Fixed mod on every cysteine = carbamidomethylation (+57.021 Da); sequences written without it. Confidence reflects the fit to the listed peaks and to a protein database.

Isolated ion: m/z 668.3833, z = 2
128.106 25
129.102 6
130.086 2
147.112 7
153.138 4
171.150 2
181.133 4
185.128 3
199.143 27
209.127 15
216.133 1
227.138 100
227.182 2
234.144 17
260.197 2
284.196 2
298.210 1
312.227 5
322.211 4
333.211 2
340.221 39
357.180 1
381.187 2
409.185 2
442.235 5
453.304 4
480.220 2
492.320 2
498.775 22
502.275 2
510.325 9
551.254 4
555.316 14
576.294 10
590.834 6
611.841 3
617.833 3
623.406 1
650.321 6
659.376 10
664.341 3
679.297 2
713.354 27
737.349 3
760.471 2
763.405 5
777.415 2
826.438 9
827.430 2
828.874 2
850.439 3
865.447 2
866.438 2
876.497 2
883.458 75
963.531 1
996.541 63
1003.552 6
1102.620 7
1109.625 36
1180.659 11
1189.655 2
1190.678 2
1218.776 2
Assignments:
147.11 → y(1) +K
234.14 → y(2) +S
333.21 → y(3) +V
576.29 → y(5) +NE
713.35 → y(6) +H
357.18 → y(6)(2+)
826.44 → y(7) +I
883.46 → y(8) +G
442.24 → y(8)(2+)
996.54 → y(9) +L
498.78 → y(9)(2+)
1109.63 → y(10) +I
555.32 → y(10)(2+)
1180.66 → y(11) +A
590.83 → y(11)(2+)
227.14 → b(2) +[Acetyl]-LA
340.22 → b(3) +I
453.30 → b(4) +L
510.33 → b(5) +G
623.41 → b(6) +I
760.47 → b(7) +H
1003.55 → b(9) +NE
502.28 → b(9)(2+)
1102.62 → b(10) +V
1189.66 → b(11) +S
129.10 → y(1)-H2O
130.09 → y(1)-NH3
216.13 → y(2)-H2O
865.45 → y(8)-H2O
866.44 → y(8)-NH3
209.13 → b(2)-H2O
322.21 → b(3)-H2O
492.32 → b(5)-H2O
128.11 → a(1)
199.14 → a(2)
312.23 → a(3)
659.38 → precursor-H2O(2+)
185.13 → internal-AI
284.20 → internal-ILG
298.21 → internal-AIL
480.22 → internal-HNEV
Putative IDs:
- [Acetyl]-LAILGIHNEVSK (confident)
Monoisotopic mass: 1334.7558 Da
Mass error: -2.8 ppm
Share of listed intensity explained: 91%
From protein: Alpha-actinin-1 (ACTN1, P12814)
Protein's organism: Homo sapiens
Order not fixed by the main ion series: N8-E9

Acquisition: The sample was taken from Homo sapiens. Proteins were proteolysed with trypsin. Precursor fragmentation: HCD.